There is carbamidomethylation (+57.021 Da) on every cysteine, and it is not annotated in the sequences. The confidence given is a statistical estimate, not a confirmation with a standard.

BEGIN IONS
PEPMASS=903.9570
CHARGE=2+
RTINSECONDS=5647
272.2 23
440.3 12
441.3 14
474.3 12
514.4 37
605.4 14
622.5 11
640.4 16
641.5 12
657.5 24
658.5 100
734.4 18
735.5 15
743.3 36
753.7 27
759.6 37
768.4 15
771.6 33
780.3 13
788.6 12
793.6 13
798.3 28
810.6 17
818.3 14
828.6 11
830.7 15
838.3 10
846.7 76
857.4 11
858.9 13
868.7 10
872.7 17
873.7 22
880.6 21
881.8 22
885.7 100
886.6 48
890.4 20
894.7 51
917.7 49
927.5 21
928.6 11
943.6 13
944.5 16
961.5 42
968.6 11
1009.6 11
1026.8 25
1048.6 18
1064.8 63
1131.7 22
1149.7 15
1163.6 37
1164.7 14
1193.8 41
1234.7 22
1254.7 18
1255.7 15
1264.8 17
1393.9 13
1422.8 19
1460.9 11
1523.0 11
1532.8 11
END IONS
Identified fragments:
658.5: y6
759.6: y7 +T
846.7: y8 +S
917.7: y9 +A
1064.8: y10 +F
1193.8: y11 +E
1264.8: y12 +A
1393.9: y13 +E
1523.0: y14 +E
743.3: b7
890.4: b8 +F
961.5: b9 +A
1048.6: b10 +S
1149.7: b11 +T
1460.9: b14 +PLT
640.4: y6-H2O
828.6: y8-H2O
943.6: b9-H2O
944.5: b9-NH3
1131.7: b11-H2O
894.7: precursor-H2O++
First choice: NGIEEAEFASTPLTTVK 0.99
Mods: none; Calculated mass: 1805.9047 Da; Explained intensity: 44%; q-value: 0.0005; From protein: HTH-type transcriptional repressor MelR (melR, O34829); Specificity: one end was not made by the enzyme

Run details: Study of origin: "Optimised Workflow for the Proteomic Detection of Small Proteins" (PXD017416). The sample comes from Bacillus subtilis subsp. subtilis str. 168. Sample details: strain: 168 trp+; material: cells; extract: trypsin digest; method: LTQ Orbitrap Elite, CID. Digest: trypsin. Fragmentation was done with CID. Low-resolution MS/MS; allow 0.5 m/z on fragment masses.